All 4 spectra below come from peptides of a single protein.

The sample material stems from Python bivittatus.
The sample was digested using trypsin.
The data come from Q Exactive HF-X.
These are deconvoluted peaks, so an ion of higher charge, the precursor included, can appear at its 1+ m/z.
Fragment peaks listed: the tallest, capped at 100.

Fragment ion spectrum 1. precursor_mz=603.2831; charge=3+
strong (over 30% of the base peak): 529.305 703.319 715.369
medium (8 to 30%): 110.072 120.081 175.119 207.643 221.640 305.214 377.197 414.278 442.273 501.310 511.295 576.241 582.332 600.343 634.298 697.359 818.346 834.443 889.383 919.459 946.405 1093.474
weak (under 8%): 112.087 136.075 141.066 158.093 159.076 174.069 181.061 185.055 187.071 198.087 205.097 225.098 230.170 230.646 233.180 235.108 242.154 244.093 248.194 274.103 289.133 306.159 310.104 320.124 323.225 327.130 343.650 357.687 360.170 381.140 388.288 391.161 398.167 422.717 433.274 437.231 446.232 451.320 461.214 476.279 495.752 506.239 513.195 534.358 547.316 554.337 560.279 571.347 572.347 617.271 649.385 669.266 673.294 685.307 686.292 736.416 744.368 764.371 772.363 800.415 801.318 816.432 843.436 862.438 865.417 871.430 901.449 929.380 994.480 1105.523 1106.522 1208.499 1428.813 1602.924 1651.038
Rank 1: [TMTpro]-HSADFGADS[Dehydrated]QEAMR 0.90
Peak identities:
y1 175.119
y2 306.159
y3 377.197
y4 506.239
y5 634.298
y6 703.319
y7 818.346
y8 889.383
y9 946.405
y10 1093.474
y11 1208.499
b1 442.273
b1(2+) 221.640
b2 529.305
b3 600.343
b4 715.369
b5 862.438
b6 919.459
b7(2+) 495.752
b8 1105.523
y1-17 158.093
y2-17 289.133
y3-17 360.170
y5-17 617.271
y6-18 685.307
y6-17 686.292
y6-17(2+) 343.650
y7-17 801.318
y9-17 929.380
b2-18 511.295
b3-18 582.332
b4-18 697.359
b5-18(2+) 422.717
b6-18 901.449
a1 414.278
a2 501.310
a3 572.347
a5 834.443
internal SA-18 141.066
internal SA 159.076
internal DS[Dehydrated] 185.055
internal AD 187.071
internal S[Dehydrated]Q 198.087
internal FG 205.097
internal GAD 244.093
internal SAD 274.103
internal DFG 320.124
internal S[Dehydrated]QE 327.130
internal ADFG 391.161
internal S[Dehydrated]QEA 398.167
imm(H) 110.072
imm(R-17) 112.087
imm(F) 120.081
whole tag 305.214

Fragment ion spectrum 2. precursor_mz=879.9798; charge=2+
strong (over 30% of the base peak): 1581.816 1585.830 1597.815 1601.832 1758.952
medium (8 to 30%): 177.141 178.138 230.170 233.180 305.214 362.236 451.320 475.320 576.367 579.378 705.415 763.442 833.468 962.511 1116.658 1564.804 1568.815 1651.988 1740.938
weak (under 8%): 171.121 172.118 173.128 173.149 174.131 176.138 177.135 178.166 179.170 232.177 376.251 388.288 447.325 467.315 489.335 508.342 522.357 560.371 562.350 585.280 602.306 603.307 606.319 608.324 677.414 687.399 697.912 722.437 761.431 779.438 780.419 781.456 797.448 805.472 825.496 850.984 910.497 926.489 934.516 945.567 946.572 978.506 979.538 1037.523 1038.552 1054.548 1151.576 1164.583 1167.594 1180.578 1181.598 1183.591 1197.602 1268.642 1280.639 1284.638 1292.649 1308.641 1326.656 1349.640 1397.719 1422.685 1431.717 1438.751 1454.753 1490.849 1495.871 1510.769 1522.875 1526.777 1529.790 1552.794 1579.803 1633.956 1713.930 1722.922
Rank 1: [TMTpro]-GLTEQEW[Dioxidation]QK[TMTpro] 0.90
Peak identities:
y1 451.320
y2 579.378
y3 797.448
y4 926.489
y5 1054.548
y6 1183.591
y7 1284.638
y8 1397.719
b1 362.236
b2 475.320
b3 576.367
b4 705.415
b5 833.468
b6 962.511
b7 1180.578
b8 1308.641
y2-17 562.350
y3-18 779.438
y3-17 780.419
y5-17 1037.523
b4-18 687.399
a2 447.325
a4 677.414
a5 805.472
a6 934.516
a8 1280.639
p 1758.952
whole tag 305.214

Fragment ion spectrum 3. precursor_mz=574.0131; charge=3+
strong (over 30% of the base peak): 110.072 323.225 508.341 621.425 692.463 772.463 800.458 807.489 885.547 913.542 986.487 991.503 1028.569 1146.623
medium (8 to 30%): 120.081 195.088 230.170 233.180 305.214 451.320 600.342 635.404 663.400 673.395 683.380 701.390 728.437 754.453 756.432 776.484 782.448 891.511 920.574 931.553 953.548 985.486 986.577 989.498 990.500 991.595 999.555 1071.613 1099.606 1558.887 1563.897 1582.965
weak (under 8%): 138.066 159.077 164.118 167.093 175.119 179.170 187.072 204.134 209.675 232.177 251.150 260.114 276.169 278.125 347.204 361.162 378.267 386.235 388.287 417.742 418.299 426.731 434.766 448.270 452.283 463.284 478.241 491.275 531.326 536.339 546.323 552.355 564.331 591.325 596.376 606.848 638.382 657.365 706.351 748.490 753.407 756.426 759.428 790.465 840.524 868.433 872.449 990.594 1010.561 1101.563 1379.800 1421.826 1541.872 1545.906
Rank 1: [TMTpro]-HGTTVLN[Deamidated]ALGK[TMTpro] 0.99
Peak identities:
y1 451.320
y2 508.341
y3 621.425
y4 692.463
y5 807.489
y6 920.574
b3 600.342
b4 701.390
b5 800.458
b6 913.542
b7 1028.569
b8 1099.606
b9(2+) 606.848
y5-17 790.465
b4-18 683.380
b5-18 782.448
b6-18(2+) 448.270
b7-18 1010.561
a4 673.395
a5 772.463
a6 885.547
a8 1071.613
internal GT 159.077
internal N[Deamidated]A 187.072
imm(H) 110.072
whole tag 305.214

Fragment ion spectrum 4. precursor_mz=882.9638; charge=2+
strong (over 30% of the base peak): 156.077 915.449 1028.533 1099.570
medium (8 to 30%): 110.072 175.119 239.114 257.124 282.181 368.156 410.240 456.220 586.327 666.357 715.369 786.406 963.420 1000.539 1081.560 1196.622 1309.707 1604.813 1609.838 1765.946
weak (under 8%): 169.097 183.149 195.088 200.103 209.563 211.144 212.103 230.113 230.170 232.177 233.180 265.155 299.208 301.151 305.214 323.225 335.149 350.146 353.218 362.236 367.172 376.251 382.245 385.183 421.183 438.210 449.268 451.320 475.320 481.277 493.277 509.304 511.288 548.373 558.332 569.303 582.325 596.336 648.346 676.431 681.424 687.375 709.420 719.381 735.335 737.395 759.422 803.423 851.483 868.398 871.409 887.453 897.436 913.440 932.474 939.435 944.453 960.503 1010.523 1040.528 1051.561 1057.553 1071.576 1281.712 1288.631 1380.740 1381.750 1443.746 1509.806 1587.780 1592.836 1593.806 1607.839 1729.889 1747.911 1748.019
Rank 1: [TMTpro]-GSHEAELAPLAQTH 0.99
Peak identities:
y1 156.077
y2 257.124
y3 385.183
y4 456.220
y5 569.303
y6 666.357
y7 737.395
b1 362.236
b2 449.268
b3 586.327
b4 715.369
b5 786.406
b6 915.449
b7 1028.533
b8 1099.570
b9 1196.622
b10 1309.707
b11 1380.740
b13 1609.838
y2-18 239.114
y3-18 367.172
y3-17 368.156
y4-18 438.210
y6-18 648.346
y7-18 719.381
b6-18 897.436
b7-18 1010.523
b8-18 1081.560
b13-17 1592.836
a3 558.332
a4 687.375
a6 887.453
a7 1000.539
a8 1071.576
a10 1281.712
internal AP 169.097
internal PL-28 183.149
internal AQ 200.103
internal PL 211.144
internal QT-18 212.103
internal QT 230.113
internal LAP 282.181
internal AQT 301.151
internal APLA 353.218
internal PLAQ 410.240
internal PLAQT 511.288
imm(H) 110.072
whole tag 305.214

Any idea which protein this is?
Myoglobin (MB, A0A9F2N9H4).

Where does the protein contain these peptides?
GLTEQEWQK (2-10), HGTTVLNALGK (65-75), GSHEAELAPLAQTH (81-94), HSADFGADSQEAMR (120-133).

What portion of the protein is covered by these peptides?
48 of 154 residues, which is 31%.